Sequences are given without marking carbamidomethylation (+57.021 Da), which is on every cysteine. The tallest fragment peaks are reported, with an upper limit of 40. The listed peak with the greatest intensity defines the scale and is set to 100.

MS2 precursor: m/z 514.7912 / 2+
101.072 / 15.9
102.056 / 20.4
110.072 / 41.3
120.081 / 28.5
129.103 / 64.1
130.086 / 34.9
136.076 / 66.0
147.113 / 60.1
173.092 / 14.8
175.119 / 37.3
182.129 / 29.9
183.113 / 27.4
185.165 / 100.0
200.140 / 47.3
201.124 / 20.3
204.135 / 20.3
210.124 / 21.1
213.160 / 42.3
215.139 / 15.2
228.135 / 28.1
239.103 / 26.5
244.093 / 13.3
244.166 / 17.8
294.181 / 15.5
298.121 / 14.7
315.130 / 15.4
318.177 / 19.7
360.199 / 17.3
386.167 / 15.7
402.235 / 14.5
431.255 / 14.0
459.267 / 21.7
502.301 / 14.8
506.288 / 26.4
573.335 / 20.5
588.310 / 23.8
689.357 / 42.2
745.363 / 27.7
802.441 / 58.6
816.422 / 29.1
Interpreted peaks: 147.11 is y1, 204.14 is y2, 318.18 is y3, 502.30 is y5, 573.34 is y6, 816.42 is y8, 213.16 is b2, 129.10 is y1-H2O, 130.09 is y1-NH3, 185.17 is a2, 315.13 is NEA internal, 386.17 is NEAA internal, 102.06 is imm E
Sequence: VLNEAAINGK (99%)
Modifications: none
Precursor mass error: +1.6 ppm
Explained intensity: 39%
Observed mass: 1027.568 Da
Order not fixed by the main ion series: V1-L2, N3-E4, A6-I7

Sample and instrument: Enzymatic digestion was performed using trypsin. Fragmentation was carried out by HCD.